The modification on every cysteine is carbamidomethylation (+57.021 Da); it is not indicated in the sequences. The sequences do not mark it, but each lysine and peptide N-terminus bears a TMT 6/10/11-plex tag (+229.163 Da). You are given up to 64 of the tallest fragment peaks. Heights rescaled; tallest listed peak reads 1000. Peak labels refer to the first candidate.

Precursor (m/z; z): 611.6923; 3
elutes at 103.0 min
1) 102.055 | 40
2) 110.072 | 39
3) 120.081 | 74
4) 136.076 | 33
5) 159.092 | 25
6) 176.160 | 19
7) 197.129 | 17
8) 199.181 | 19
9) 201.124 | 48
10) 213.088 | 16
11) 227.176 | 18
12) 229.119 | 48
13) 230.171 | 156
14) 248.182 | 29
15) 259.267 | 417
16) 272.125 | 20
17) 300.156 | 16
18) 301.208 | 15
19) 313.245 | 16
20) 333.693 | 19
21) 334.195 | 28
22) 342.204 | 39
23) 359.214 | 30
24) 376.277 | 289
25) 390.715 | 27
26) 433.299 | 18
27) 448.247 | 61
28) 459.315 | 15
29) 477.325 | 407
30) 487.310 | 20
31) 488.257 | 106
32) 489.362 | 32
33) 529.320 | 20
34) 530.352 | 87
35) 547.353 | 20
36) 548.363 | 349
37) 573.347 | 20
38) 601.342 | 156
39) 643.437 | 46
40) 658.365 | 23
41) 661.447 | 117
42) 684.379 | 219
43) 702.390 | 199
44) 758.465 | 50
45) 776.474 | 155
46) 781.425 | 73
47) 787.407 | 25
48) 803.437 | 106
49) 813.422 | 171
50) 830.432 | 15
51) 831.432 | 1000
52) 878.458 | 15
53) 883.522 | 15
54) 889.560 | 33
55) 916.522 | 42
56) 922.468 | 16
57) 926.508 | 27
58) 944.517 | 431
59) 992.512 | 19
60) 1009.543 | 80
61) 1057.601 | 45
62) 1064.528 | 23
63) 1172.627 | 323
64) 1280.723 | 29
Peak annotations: 831.432 -> b_5; 944.517 -> b_6; 477.325 -> y_2; 548.363 -> y_3; 1172.627 -> b_8; 376.277 -> y_1; 684.379 -> b_4-H2O; 702.390 -> b_4; 813.422 -> b_5-H2O; 230.171 -> cleaved tag; 601.342 -> b_3; 776.474 -> y_5; 661.447 -> y_4; 488.257 -> b_2; 803.437 -> a_5; 530.352 -> y_3-H2O; 758.465 -> y_5-H2O; 201.124 -> int LD-CO; 229.119 -> int LD; 643.437 -> y_4-H2O; 1057.601 -> b_7; 916.522 -> a_6; 102.055 -> imm. E; 342.204 -> int LLD; 889.560 -> y_6; 359.214 -> b_1; 926.508 -> b_6-H2O; 573.347 -> a_3; 199.181 -> int LL-CO; 227.176 -> int LL; 300.156 -> int DLA; 459.315 -> y_2-H2O
First choice: EELTELLDLATK
Conf.: secure
Other possibilities: none
Mods: only the fixed ones; Elemental formula: C76[13C]8H143N15[15N]2O27; Backbone bonds with an ion: 11 of 11; Source protein: Putative NAD(P)H nitroreductase YodC (yodC, P81102); Protein positions: 26-37; Observed mass: 1832.055 Da

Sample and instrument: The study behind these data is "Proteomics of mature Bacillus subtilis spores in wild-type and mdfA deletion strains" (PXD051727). Organism: Bacillus subtilis PY79. Experimental condition: strain: PY79; material: mature spores; extract: high pH reversed-phase peptide fraction; fraction: 4. Enzyme used for proteolysis: trypsin. Acquisition instrument: Orbitrap Fusion.